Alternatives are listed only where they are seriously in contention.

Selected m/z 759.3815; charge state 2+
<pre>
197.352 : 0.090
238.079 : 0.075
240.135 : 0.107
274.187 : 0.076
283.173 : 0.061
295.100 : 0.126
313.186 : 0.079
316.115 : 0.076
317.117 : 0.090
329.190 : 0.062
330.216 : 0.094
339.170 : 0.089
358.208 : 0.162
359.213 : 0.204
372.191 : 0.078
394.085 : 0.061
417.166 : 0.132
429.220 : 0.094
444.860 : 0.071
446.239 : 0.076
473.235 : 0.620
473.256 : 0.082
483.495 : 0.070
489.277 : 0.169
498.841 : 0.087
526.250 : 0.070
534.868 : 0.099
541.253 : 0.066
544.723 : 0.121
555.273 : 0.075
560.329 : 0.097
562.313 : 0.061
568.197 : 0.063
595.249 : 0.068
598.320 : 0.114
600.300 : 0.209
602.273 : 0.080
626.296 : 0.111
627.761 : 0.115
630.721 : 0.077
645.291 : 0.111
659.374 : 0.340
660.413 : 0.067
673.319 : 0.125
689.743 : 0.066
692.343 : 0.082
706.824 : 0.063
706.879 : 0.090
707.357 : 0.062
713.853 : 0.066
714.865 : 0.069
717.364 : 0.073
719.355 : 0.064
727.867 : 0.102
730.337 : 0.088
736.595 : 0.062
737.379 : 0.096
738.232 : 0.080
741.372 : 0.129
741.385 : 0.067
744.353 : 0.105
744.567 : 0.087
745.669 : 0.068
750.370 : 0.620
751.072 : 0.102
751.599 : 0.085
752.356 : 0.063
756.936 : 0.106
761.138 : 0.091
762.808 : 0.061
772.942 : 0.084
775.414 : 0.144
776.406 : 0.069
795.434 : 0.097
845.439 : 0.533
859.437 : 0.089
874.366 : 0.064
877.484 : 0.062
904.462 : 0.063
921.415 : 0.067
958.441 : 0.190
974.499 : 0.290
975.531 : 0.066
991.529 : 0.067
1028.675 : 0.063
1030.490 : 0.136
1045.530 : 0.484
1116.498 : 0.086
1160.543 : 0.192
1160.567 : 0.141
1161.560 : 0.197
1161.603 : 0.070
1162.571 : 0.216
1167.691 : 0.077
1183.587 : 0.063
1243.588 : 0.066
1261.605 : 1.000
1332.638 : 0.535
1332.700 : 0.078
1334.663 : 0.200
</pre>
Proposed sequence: (+57.02)-KATDAEADVASLNR (80%); or K(+57.02)ATDAEADVASLNR (10%)
Measured neutral mass: 1516.748 Da
Fragment annotation (top candidate): 489.277 is y4, 659.374 is y6, 845.439 is y8, 974.499 is y9, 1045.530 is y10, 1160.543 is y11, 1261.605 is y12, 1332.638 is y13, 358.208 is b3, 473.235 is b4, 673.319 is b6, 744.353 is b7, 958.441 is b9, 1116.498 is b11, 1243.588 is y12-H2O, 240.135 is b2-NH3, 330.216 is a3, 750.370 is precursor-H2O^2, 316.115 is int DAE

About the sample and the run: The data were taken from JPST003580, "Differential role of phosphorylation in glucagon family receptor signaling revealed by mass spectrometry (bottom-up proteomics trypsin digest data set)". The material is from Homo sapiens. Conditions of this sample: strain: FreeStyle 293-F; material: cells; treatment: vehicle (DMSO); time: 10 min. The protein sample was treated with trypsin for digestion.